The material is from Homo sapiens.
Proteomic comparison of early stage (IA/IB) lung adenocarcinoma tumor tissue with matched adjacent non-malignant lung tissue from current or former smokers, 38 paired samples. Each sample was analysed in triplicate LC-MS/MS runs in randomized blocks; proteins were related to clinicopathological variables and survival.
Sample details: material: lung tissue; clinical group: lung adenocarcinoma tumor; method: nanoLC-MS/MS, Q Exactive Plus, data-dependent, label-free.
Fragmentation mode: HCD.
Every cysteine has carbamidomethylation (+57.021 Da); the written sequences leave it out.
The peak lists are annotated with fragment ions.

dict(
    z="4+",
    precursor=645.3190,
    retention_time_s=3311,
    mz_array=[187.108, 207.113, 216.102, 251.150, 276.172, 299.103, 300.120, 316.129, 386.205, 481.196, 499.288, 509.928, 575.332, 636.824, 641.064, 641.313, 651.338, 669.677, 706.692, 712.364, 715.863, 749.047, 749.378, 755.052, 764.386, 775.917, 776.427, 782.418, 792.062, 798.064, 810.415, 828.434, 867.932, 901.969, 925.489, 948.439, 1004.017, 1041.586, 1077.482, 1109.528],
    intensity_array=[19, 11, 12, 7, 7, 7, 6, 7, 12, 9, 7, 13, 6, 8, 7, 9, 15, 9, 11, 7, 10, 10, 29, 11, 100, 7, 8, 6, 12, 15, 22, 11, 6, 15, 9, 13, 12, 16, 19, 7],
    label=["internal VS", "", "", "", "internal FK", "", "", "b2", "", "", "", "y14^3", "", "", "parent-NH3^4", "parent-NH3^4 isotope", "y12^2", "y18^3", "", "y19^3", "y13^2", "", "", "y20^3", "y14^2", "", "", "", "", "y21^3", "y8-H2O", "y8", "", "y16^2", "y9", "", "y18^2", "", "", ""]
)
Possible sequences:
* WEQQGFFKPEYGRPNVSAANPR | strong
Intensity explained: 56% | Cleavages seen: 10 of 21 | Source protein: Valine--tRNA ligase (VARS1, P26640) | Protein's organism: Homo sapiens | Observed mass: 2577.247 Da